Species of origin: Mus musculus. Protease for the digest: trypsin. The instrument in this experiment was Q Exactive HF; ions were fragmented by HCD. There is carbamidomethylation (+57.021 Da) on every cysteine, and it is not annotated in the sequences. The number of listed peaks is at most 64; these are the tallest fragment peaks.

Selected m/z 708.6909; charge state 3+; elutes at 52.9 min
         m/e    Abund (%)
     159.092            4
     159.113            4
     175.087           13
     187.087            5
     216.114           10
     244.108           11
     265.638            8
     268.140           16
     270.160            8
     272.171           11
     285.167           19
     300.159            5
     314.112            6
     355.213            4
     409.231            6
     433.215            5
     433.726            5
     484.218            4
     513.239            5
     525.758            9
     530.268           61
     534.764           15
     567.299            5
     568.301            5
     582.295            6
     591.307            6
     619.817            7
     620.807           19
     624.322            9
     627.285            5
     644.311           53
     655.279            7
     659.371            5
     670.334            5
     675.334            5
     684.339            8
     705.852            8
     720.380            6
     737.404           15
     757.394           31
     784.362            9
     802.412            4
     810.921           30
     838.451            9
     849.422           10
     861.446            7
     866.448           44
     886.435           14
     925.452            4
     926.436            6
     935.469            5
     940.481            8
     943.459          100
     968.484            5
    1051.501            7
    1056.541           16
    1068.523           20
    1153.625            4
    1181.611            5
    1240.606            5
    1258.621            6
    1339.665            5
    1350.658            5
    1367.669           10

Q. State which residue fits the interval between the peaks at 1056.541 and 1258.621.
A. They sit 202.080 apart, and that matches tryptophan (W) with oxidation (residue mass 202.074).

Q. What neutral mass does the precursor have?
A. 2123.051 Da, found by subtracting 1.00728 from the m/z and multiplying the difference by 3.

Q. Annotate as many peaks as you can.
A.
433.22 → y4
530.27 → y5 +P
265.64 → y5^2
644.31 → y6 +N
757.39 → y7 +I
886.44 → y8 +E
943.46 → y9 +G
1056.54 → y10 +I
1258.62 → y11 +W(ox)
285.17 → b2 +QR
567.30 → b5 +PGQ
624.32 → b6 +G
737.40 → b7 +L
866.45 → b8 +E
433.73 → b8^2
1068.52 → b9 +W(ox)
534.76 → b9^2
1181.61 → b10 +I
591.31 → b10^2
619.82 → b11^2 +G
1367.67 → b12 +E
684.34 → b12^2
513.24 → y5-NH3
627.29 → y6-NH3
925.45 → y9-H2O
926.44 → y9-NH3
1240.61 → y11-H2O
620.81 → y11-H2O^2
268.14 → b2-NH3
720.38 → b7-NH3
849.42 → b8-NH3
1051.50 → b9-NH3
525.76 → b9-H2O^2
675.33 → b12-H2O^2
838.45 → a8
159.09 → immonium W

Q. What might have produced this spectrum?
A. QRPGQGLEW(ox)IGEINPSNGR (confidence 90%)

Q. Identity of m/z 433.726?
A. m/z 433.726 = b8^2; the first 8 residues (QRPGQGLE), charge 2+.

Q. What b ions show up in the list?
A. b2, b5, b6, b7, b8, b9, b10, b11 and b12.

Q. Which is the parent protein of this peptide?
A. IgG1 heavy chain VDJ region (Ighv1-62, X5J5R3), residues 31 to 49; number of other genes with the same peptide: 1.

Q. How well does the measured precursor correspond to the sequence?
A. m/z calculated: 708.6909. Resulting error: 0.0 ppm.